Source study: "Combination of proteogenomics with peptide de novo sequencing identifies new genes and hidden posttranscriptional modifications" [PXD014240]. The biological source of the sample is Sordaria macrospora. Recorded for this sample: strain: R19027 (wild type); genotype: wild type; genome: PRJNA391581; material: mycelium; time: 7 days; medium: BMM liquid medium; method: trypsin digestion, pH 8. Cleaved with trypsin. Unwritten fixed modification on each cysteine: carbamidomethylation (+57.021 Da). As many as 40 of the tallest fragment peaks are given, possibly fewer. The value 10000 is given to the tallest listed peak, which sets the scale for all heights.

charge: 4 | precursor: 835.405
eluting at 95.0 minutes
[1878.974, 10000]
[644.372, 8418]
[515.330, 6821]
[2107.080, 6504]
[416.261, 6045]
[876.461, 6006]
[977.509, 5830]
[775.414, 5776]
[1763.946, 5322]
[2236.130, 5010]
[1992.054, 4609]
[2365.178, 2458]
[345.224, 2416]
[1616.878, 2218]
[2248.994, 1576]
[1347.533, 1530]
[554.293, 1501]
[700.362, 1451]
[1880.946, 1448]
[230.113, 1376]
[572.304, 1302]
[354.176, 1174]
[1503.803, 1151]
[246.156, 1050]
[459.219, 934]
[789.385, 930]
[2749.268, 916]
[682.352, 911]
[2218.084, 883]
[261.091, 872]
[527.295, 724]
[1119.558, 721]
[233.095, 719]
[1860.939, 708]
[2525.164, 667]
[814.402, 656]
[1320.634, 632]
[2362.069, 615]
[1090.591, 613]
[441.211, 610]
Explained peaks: 246.156 y2 +AR, 345.224 y3 +V, 416.261 y4 +A, 515.330 y5 +V, 644.372 y6 +E, 775.414 y7 +M, 876.461 y8 +T, 977.509 y9 +T, 1090.591 y10 +I, 1503.803 y13 +REQ, 1616.878 y14 +L, 1763.946 y15 +F, 1878.974 y16 +D, 1992.054 y17 +L, 2107.080 y18 +D, 2236.130 y19 +E, 2365.178 y20 +E, 459.219 b5, 572.304 b6 +L, 700.362 b7 +Q, 814.402 b8 +N, 2248.994 b19, 2749.268 y23-18, 354.176 b4-18, 441.211 b5-18, 554.293 b6-18, 682.352 b7-18, 230.113 TQ internal, 233.095 TM internal, 261.091 ME internal, 527.295 LREQ internal
Possible identities:
1. AATQSLQNCEEDLDFLREQITTMEVAVAR [confident, 99%]
Modified residues: only the fixed ones
Share of listed intensity explained: 92%
Bond coverage: 21 of 28
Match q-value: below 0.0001
From protein: Prefoldin subunit 3 (SMACR_03704, A0A8S9A2M7)
Species: Sordaria macrospora
Neutral mass: 3337.591 Da
Order not fixed by the main ion series: A1-S5, R17-Q19, A28-R29